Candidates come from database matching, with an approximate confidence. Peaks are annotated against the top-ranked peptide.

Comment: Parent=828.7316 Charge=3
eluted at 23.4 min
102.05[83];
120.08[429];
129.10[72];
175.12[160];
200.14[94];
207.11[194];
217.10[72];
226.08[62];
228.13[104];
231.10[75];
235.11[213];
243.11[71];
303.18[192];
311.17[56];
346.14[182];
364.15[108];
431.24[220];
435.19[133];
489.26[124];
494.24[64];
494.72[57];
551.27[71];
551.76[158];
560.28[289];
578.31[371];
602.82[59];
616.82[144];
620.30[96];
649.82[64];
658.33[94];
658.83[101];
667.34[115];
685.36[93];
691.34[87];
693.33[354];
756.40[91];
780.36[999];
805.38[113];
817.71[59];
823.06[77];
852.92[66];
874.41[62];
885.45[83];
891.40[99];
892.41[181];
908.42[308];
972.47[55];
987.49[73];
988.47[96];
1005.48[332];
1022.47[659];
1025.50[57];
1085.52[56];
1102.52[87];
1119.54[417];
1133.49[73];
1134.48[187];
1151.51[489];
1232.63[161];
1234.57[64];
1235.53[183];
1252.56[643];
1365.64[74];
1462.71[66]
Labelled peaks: 175.12 (y(1)), 303.18 (y(2)), 431.24 (y(3)), 578.31 (y(4)), 693.33 (y(5)), 780.36 (y(6)), 908.42 (y(7)), 1022.47 (y(8)), 1151.51 (y(9)), 1252.56 (y(10)), 1365.64 (y(11)), 1025.50 (y(18)++), 235.11 (b(2)), 364.15 (b(3)), 435.19 (b(4)), 620.30 (b(6)), 691.34 (b(7)), 805.38 (b(8)), 892.41 (b(9)), 1119.54 (b(11)), 560.28 (b(11)++), 1232.63 (b(12)), 616.82 (b(12)++), 667.34 (b(13)++), 852.92 (b(16)++), 891.40 (y(7)-NH3), 1133.49 (y(9)-H2O), 1134.48 (y(9)-NH3), 1235.53 (y(10)-NH3), 217.10 (b(2)-H2O), 346.14 (b(3)-H2O), 874.41 (b(9)-H2O), 987.49 (b(10)-H2O), 988.47 (b(10)-NH3), 1102.52 (b(11)-NH3), 551.27 (b(11)-H2O++), 551.76 (b(11)-NH3++), 658.33 (b(13)-H2O++), 658.83 (b(13)-NH3++), 207.11 (a(2)), 823.06 (precursor-NH3+++), 200.14 (KA internal), 228.13 (LN internal), 231.10 (TE internal), 243.11 (NQ internal), 102.05 (imm E), 120.08 (imm F)
Putative IDs:
1) FSEAGKANSLNITENQSDFQQR	near certain, 99%
Elemental formula: C104H162N32O39
Precursor mass error: +2.1 ppm
Matched intensity: 86%
Bond coverage: 18 of 21
Species: Cellulophaga lytica
Residues whose order the peaks leave open: F1-S2, G5-K6, L10-N11

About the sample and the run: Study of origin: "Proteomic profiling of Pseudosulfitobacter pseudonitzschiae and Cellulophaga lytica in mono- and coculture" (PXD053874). Species in the dataset: Cellulophaga lytica and Pseudosulfitobacter pseudonitzschiae. Sample conditions: material: cells from agar colonies; medium: RMAR agar (1.2% agar). The protease used was trypsin. Fragmentation was carried out by HCD, with Orbitrap Exploris 480 as the instrument.